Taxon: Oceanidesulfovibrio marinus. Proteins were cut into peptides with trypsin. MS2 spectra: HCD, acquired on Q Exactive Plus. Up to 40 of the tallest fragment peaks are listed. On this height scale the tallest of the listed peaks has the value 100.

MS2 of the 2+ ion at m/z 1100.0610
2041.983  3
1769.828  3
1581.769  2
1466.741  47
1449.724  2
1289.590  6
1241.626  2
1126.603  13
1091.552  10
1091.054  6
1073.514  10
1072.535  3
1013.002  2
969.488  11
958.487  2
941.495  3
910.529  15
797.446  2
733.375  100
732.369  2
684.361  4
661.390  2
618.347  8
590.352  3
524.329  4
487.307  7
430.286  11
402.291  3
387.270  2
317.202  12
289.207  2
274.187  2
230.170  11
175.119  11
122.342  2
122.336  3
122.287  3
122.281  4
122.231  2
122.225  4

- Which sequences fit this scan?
  [TMT6plex]-SLGMDPQDTDLIC[Carbamidomethyl]HLVR
Conf.: secure, 99%
Also possible: -

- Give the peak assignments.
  {"y1": 175.12, "y2": 274.19, "y3": 387.27, "y4": 524.33, "y5": 684.36, "y6": 797.45, "y7": 910.53, "y9": 1126.60, "y10": 1241.63, "y12": 1466.74, "y13": 1581.77, "y15": 1769.83, "b1": 317.20, "b2": 430.29, "b3": 487.31, "b4": 618.35, "b5": 733.38, "b7": 958.49, "b8": 1073.51, "b10": 1289.59, "b16^2+": 1013.00, "y12-NH3": 1449.72, "a1": 289.21, "a2": 402.29, "a4": 590.35, "precursor-H2O^2+": 1091.05, "precursor-NH3^2+": 1091.55, "cleaved tag": 230.17}

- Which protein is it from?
  HD family phosphohydrolase (DQK91_03820, A0A6P1ZL16), residues 307 to 323.

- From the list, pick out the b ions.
  b1, b2, b3, b4, b5, b7, b8, b10 and b16.

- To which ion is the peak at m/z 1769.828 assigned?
  Peak at m/z 1769.828, assigned y15: the last 15 residues (GMDPQDTDLICHLVR), charge 1+.

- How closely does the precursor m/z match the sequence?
  Taking 1100.0586 as the calculated m/z, the error equals +2.2 ppm.